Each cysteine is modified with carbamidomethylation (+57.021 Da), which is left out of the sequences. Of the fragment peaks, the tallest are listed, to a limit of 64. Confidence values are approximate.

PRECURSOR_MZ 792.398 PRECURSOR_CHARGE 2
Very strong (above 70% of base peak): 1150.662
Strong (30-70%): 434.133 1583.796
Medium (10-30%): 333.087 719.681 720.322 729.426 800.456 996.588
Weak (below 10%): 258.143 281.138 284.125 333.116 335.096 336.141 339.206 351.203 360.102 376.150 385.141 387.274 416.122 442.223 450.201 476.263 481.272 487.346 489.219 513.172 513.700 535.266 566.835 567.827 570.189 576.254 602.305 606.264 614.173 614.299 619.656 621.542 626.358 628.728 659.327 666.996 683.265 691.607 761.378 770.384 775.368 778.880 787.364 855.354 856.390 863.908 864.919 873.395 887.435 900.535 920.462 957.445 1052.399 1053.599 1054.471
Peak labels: 387.274 = y3 +LVR, 729.426 = y7, 800.456 = y8 +A, 996.588 = y10 +PV, 1053.599 = y11 +G, 1150.662 = y12 +P, 626.358 = y13^2 +T, 333.087 = b3 +CGD, 434.133 = b4 +T, 855.354 = b9, 566.835 = y12-18^2, 416.122 = b4-18, 513.172 = b5-18, 570.189 = b6-18, 1583.796 = precursor, 351.203 = internal-PGPV
Peptide: CGDTPGPVAGGEVLVR, fairly high
Modifications: only the fixed ones | Formula: C66H110N20O23S | Share of listed intensity explained: 60% | Cleavages seen: 7 of 15 | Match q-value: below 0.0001 | Protein: Uncharacterized protein (CCNA_01024, A0A0H3C8F9) | Residues: 14-29 | Neutral mass: 1582.781 Da | Residues whose order the peaks leave open: C1-D3, P7-V8, G10-V13, L14-R16

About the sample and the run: The biological material was derived from Caulobacter vibrioides NA1000. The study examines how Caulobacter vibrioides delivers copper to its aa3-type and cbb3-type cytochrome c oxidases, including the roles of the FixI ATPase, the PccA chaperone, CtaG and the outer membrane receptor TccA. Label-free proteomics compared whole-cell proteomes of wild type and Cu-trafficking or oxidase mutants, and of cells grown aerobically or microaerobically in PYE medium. Recorded for this sample: strain: NA1000; material: whole cells. Proteins were digested with trypsin. Acquisition instrument: timsTOF Pro.